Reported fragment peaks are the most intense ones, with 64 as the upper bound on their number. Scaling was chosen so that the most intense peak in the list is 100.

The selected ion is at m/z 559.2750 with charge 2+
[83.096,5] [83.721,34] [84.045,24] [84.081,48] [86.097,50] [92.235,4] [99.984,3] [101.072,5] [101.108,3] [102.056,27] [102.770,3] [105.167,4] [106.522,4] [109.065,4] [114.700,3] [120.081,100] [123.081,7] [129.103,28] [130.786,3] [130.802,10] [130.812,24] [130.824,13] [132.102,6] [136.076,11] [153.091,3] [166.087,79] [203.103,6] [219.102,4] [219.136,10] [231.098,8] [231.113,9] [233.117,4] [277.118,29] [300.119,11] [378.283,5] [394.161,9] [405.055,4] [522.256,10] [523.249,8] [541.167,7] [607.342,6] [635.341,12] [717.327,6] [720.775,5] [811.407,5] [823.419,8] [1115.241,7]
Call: KTEYISTEF (prob. 99%)
Mods: none
Molecular formula: C51H76N10O18
Precursor error: +1.4 ppm
From protein: RNA polymerase II-associated factor 1 homolog (PAF1, Q8N7H5)
Species: Homo sapiens
Observed mass: 1116.535 Da
Stretches of unproven order: K1-Y4, S6-T7
Annotation: immonium E-H2O (84.045), immonium K-NH3 (84.081), immonium L/I (86.097), a1 (101.108), immonium E (102.056), immonium F (120.081), immonium Y (136.076), y1 (166.087), int TE-CO (203.103), int TE (231.098), y2-H2O (277.118), int TEY (394.161), b4 (522.256), a5 (607.342), b5 (635.341), b7 (823.419)

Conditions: Organism(s): Homo sapiens. Recorded for this sample: material: leukemic blasts; clinical group: acute myeloid leukemia; extract: MHC class I peptides. The peptides under study were measured in the absence of a protease digestion step. The measurements were made on Q Exactive HF.